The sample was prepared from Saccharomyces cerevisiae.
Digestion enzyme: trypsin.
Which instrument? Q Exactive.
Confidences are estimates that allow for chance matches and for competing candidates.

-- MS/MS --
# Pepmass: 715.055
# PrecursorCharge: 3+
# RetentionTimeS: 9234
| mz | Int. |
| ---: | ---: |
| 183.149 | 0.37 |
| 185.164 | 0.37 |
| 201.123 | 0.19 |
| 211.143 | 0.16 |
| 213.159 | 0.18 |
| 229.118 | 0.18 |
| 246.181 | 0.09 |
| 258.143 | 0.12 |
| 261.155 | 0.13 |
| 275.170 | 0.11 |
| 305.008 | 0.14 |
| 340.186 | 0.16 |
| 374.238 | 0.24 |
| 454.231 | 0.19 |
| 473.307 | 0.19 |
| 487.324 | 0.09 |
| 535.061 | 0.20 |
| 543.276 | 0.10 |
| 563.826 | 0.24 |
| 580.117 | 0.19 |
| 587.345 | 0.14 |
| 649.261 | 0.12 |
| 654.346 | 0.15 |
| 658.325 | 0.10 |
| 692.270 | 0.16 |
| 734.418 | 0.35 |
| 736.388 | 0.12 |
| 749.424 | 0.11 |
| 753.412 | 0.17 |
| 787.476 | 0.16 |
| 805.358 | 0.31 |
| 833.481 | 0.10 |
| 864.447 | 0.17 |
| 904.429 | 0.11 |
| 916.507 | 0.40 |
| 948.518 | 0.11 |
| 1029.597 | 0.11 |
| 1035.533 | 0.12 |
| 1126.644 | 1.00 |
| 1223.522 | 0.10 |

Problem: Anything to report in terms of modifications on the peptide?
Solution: Yes, it carries methylthio (MMTS) blocking on C3.

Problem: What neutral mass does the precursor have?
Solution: M = (m/z − 1.00728) × 3 = 2142.143 Da.

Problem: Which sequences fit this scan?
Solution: VIC[+45.9877]ASEVGVIPIENSLVVQK 0.99

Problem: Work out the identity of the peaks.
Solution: 275.17 y2, 374.24 y3, 473.31 y4, 916.51 y8, 1029.60 y9, 1126.64 y10, 563.83 y10^2+, 213.16 b2, 649.26 b6, 805.36 b8, 904.43 b9, 258.14 y2-NH3, 185.16 a2, 183.15 internal-IP-CO, 201.12 internal-SL, 211.14 internal-IP, 229.12 internal-EV, 340.19 internal-PIE, 454.23 internal-PIEN, 654.35 internal-PIENSL

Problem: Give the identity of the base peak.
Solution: The signal at m/z 1126.644 is annotated y10: the last 10 residues (PIENSLVVQK), charge 1+.

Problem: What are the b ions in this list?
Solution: b2, b6, b8 and b9.